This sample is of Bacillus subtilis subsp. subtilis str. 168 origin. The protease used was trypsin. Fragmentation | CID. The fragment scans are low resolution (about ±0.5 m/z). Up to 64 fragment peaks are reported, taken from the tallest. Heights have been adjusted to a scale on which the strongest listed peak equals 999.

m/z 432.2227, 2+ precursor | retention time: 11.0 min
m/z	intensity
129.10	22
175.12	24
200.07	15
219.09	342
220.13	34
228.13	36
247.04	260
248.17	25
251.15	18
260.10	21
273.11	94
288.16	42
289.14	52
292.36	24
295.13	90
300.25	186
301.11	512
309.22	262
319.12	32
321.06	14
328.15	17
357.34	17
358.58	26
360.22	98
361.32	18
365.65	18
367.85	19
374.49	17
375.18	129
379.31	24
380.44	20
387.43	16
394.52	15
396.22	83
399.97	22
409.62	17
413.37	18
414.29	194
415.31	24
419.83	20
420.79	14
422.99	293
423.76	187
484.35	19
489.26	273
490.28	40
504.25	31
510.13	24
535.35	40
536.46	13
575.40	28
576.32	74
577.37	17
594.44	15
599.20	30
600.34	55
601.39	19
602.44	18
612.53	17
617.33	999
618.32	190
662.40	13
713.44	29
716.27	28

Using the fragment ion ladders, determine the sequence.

The precursor is at m/z 432.2227, its charge is 2+, and its neutral mass is 862.431 Da.

In the y series, reading runs from the C-terminus and begins at water plus a proton (19.018):
y1 175.12: +156.10 = R
y2 289.14: +114.02 = N
y3 360.22: +71.08 = A
y4 489.26: +129.04 = E
y5 617.33: +128.07 = K/Q
y6 716.27: +98.94 = V
Step from the final y ion to the whole peptide (MH+): 147.17 = F

From a start of one proton (1.007), the b ions read from the N-terminal end:
b2 247.04: +246.03 = a gap, perhaps D + M, or F + V, or M(+15.99) + V
b3 375.18: +128.14 = K/Q
b4 504.25: +129.07 = E
b5 575.40: +71.15 = A
What remains between the final b ion and the whole peptide (MH+, less water)? 270.03 = a gap, perhaps N + R

For the matched peptide, FVQEANR, the calculated mass is 862.430 Da. The ladders do not distinguish K from Q.

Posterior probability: 0.99
Peak assignments: 175.12 -> y1; 219.09 -> a2; 247.04 -> b2; 289.14 -> y2; 300.25 -> y5-H2O 2+; 309.22 -> y5 2+; 360.22 -> y3; 361.32 -> y3 M+1; 375.18 -> b3; 422.99 -> p-H2O 2+; 489.26 -> y4; 490.28 -> y4 M+1; 504.25 -> b4; 575.40 -> b5; 599.20 -> y5-H2O; 600.34 -> y5-NH3; 601.39 -> y5-NH3 M+1; 617.33 -> y5; 618.32 -> y5 M+1; 716.27 -> y6